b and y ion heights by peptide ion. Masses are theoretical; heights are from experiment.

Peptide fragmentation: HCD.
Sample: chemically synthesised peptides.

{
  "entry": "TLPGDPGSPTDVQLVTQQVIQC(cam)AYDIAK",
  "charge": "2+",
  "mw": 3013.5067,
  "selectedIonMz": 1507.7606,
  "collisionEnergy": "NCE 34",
  "peaks": [[147.113,70,"y(1)"],[446.261,49,"y(4)"],[609.324,46,"y(5)"],[840.392,56,"y(7)"],[968.451,63,"y(8)"],[1081.535,57,"y(9)"],[1537.768,100,"y(13)"],[1636.836,44,"y(14)"]]
}

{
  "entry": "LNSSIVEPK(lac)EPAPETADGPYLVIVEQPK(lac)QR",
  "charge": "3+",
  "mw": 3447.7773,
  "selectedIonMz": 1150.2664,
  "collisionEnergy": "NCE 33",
  "peaks": [[175.119,16,"y(1)"],[228.134,10,"b(2)"],[303.178,6,"y(2)"],[315.166,6,"b(3)"],[402.198,8,"b(4)"],[429.227,1,"y(6)^2"],[503.294,3,"y(3)"],[515.282,6,"b(5)"],[600.346,87,"y(4)"],[614.351,5,"b(6)"],[728.405,52,"y(5)"],[743.393,10,"b(7)"],[840.446,4,"b(8)"],[857.448,65,"y(6)"],[857.462,65,"y(14)^2"],[956.516,88,"y(7)"],[1040.562,2,"b(9)"],[1056.552,3,"y(18)^2"],[1069.600,100,"y(8)"],[1084.523,4,"b(20)^2"],[1140.597,2,"y(20)^2"],[1168.668,72,"y(9)"],[1281.753,19,"y(10)"],[1337.695,3,"b(12)"],[1444.816,5,"y(11)"],[1541.869,13,"y(12)"],[1598.890,19,"y(13)"],[1713.917,11,"y(14)"],[1735.875,1,"b(16)"],[1784.954,4,"y(15)"],[1886.002,3,"y(16)"]]
}

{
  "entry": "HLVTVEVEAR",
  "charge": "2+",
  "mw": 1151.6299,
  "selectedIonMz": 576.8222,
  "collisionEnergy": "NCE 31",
  "peaks": [[175.119,74,"y(1)"],[246.156,28,"y(2)"],[251.150,100,"b(2)"],[350.219,24,"b(3)"],[351.693,1,"y(6)^2"],[389.727,1,"b(7)^2"],[402.217,1,"y(7)^2"],[451.266,11,"b(4)"],[454.248,1,"b(8)^2"],[474.267,15,"y(4)"],[489.766,1,"b(9)^2"],[508.293,3,"y(9)^2"],[550.335,1,"b(5)"],[603.310,14,"y(5)"],[679.377,5,"b(6)"],[702.378,17,"y(6)"],[778.446,4,"b(7)"],[803.426,64,"y(7)"],[902.494,100,"y(8)"],[907.488,4,"b(8)"],[1015.578,54,"y(9)"]]
}

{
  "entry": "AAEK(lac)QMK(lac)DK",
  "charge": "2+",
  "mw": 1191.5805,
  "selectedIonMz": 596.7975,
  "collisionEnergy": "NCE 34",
  "peaks": [[143.081,68,"b(2)"],[147.113,30,"y(1)"],[262.140,53,"y(2)"],[272.124,13,"b(3)"],[297.152,5,"y(4)^2"],[461.239,23,"y(6)^2"],[462.256,82,"y(3)"],[472.240,15,"b(4)"],[525.760,4,"y(7)^2"],[561.279,8,"y(8)^2"],[593.296,96,"y(4)"],[600.299,6,"b(5)"],[721.355,100,"y(5)"],[731.339,5,"b(6)"],[921.471,100,"y(6)"],[931.455,6,"b(7)"],[1050.514,79,"y(7)"],[1121.551,9,"y(8)"]]
}

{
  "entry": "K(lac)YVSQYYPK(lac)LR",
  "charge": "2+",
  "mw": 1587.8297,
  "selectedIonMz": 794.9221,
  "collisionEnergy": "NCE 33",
  "peaks": [[175.119,14,"y(1)"],[288.203,4,"y(2)"],[364.187,44,"b(2)"],[463.255,32,"b(3)"],[488.319,2,"y(3)"],[550.287,3,"b(4)"],[585.372,45,"y(4)"],[678.346,2,"b(5)"],[748.435,32,"y(5)"],[841.409,2,"b(6)"],[911.499,41,"y(6)"],[1039.557,21,"y(7)"],[1126.589,100,"y(8)"],[1225.658,69,"y(9)"],[1388.721,15,"y(10)"]]
}

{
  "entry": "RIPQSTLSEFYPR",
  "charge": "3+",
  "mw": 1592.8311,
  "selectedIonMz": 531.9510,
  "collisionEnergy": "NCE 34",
  "peaks": [[175.119,35,"y(1)"],[184.126,4,"b(3)^2"],[248.156,9,"b(4)^2"],[270.192,27,"b(2)"],[272.172,37,"y(2)"],[435.235,25,"y(3)"],[495.304,31,"b(4)"],[582.303,61,"y(4)"],[683.383,40,"b(6)"],[711.346,30,"y(5)"],[796.468,15,"b(7)"],[798.378,100,"y(6)"],[883.500,3,"b(8)"],[911.462,26,"y(7)"],[1012.542,11,"b(9)"],[1099.542,4,"y(9)"]]
}

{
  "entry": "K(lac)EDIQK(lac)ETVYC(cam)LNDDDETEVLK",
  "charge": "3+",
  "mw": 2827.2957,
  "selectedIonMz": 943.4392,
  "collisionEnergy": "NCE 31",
  "peaks": [[147.113,46,"y(1)"],[260.197,63,"y(2)"],[330.166,100,"b(2)"],[359.265,21,"y(3)"],[443.729,26,"b(6)^2"],[488.308,7,"y(4)"],[508.251,25,"b(7)^2"],[558.277,40,"b(4)"],[558.775,21,"b(8)^2"],[589.356,29,"y(5)"],[608.309,8,"b(9)^2"],[686.336,62,"b(5)"],[689.840,11,"b(10)^2"],[718.398,16,"y(6)"],[826.398,3,"b(12)^2"],[856.888,6,"y(14)^2"],[886.452,41,"b(6)"],[948.452,25,"y(8)"],[1015.494,20,"b(7)"],[1063.479,51,"y(9)"],[1116.542,16,"b(8)"],[1120.481,2,"b(17)^2"],[1171.005,3,"b(18)^2"],[1177.522,77,"y(10)"],[1215.610,1,"b(9)"],[1290.606,37,"y(11)"],[1314.597,8,"y(21)^2"],[1378.674,8,"b(10)"],[1450.637,4,"y(12)"],[1651.788,2,"b(12)"]]
}

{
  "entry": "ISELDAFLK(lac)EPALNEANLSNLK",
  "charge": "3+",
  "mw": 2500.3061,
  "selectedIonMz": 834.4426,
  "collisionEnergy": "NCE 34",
  "peaks": [[147.113,15,"y(1)"],[201.123,15,"b(2)"],[260.197,15,"y(2)"],[330.166,62,"b(3)"],[374.240,20,"y(3)"],[443.250,34,"b(4)"],[461.272,72,"y(4)"],[545.295,5,"b(9)^2"],[558.277,7,"b(5)"],[574.356,22,"y(5)"],[629.314,14,"b(6)"],[642.351,25,"y(12)^2"],[688.399,38,"y(6)"],[750.403,2,"b(13)^2"],[759.436,62,"y(7)"],[776.383,42,"b(7)"],[807.425,2,"b(14)^2"],[888.479,37,"y(8)"],[889.467,39,"b(8)"],[1002.521,91,"y(9)"],[1089.583,7,"b(9)"],[1115.605,46,"y(10)"],[1186.643,21,"y(11)"],[1218.625,9,"b(10)"],[1283.695,100,"y(12)"],[1412.738,17,"y(13)"],[1612.854,3,"y(14)"]]
}

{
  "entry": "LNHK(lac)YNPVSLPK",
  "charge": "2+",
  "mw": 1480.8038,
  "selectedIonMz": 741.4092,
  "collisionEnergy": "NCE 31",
  "peaks": [[147.113,22,"y(1)"],[228.134,6,"b(2)"],[244.166,100,"y(2)"],[357.250,12,"y(3)"],[365.193,19,"b(3)"],[444.282,14,"y(4)"],[470.238,21,"b(7)^2"],[519.772,2,"b(8)^2"],[543.350,2,"y(5)"],[563.288,4,"b(9)^2"],[565.309,29,"b(4)"],[619.830,7,"b(10)^2"],[627.846,30,"y(10)^2"],[640.403,11,"y(6)"],[684.867,9,"y(11)^2"],[728.373,12,"b(5)"],[754.446,4,"y(7)"],[842.416,17,"b(6)"],[917.509,22,"y(8)"],[939.468,3,"b(7)"],[1038.537,8,"b(8)"],[1117.625,15,"y(9)"],[1125.569,8,"b(9)"],[1238.653,7,"b(10)"],[1254.684,4,"y(10)"]]
}

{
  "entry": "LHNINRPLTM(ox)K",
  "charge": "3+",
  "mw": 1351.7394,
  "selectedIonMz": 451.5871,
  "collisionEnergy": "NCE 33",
  "peaks": [[147.113,15,"y(1)"],[251.150,100,"b(2)"],[294.148,9,"y(2)"],[365.193,15,"b(3)"],[395.196,6,"y(3)"],[423.241,7,"b(7)^2"],[494.784,7,"y(8)^2"],[530.307,6,"b(9)^2"],[551.805,18,"y(9)^2"],[875.477,14,"y(7)"]]
}

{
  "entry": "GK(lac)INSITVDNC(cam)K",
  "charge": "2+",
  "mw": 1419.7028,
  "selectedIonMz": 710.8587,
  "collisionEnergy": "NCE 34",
  "peaks": [[147.113,12,"y(1)"],[258.145,100,"b(2)"],[371.229,15,"b(3)"],[572.304,4,"b(5)"]]
}

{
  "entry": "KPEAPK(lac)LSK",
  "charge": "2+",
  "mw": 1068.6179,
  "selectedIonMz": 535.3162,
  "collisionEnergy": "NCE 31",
  "peaks": [[147.113,58,"y(1)"],[226.155,15,"b(2)"],[234.145,33,"y(2)"],[322.703,5,"y(5)^2"],[347.229,6,"y(3)"],[355.198,7,"b(3)"],[358.221,1,"y(6)^2"],[362.205,3,"b(6)^2"],[422.742,1,"y(7)^2"],[426.235,10,"b(4)"],[462.263,9,"b(8)^2"],[471.269,77,"y(8)^2"],[523.287,2,"b(5)"],[547.345,2,"y(4)"],[644.398,28,"y(5)"],[715.435,28,"y(6)"],[723.404,4,"b(6)"],[836.488,14,"b(7)"],[844.477,21,"y(7)"],[923.520,10,"b(8)"],[941.530,100,"y(8)"]]
}

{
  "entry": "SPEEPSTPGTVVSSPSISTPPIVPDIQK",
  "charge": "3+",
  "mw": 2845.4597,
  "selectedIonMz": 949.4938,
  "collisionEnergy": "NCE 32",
  "peaks": [[147.113,55,"y(1)"],[185.092,32,"b(2)"],[275.171,9,"y(2)"],[314.135,10,"b(3)"],[388.255,9,"y(3)"],[443.177,39,"b(4)"],[455.274,26,"y(8)^2"],[503.800,73,"y(9)^2"],[600.335,97,"y(5)"],[627.262,10,"b(6)"],[654.382,4,"y(12)^2"],[699.404,14,"y(6)"],[728.310,19,"b(7)"],[812.488,7,"y(7)"],[825.362,13,"b(8)"],[909.540,30,"y(8)"],[983.432,11,"b(10)"],[1006.593,100,"y(9)"],[1082.500,10,"b(11)"],[1107.641,35,"y(10)"],[1181.568,24,"b(12)"],[1194.673,27,"y(11)"],[1268.600,17,"b(13)"],[1355.633,24,"b(14)"],[1452.685,7,"b(15)"],[1491.842,9,"y(14)"],[1578.874,3,"y(15)"]]
}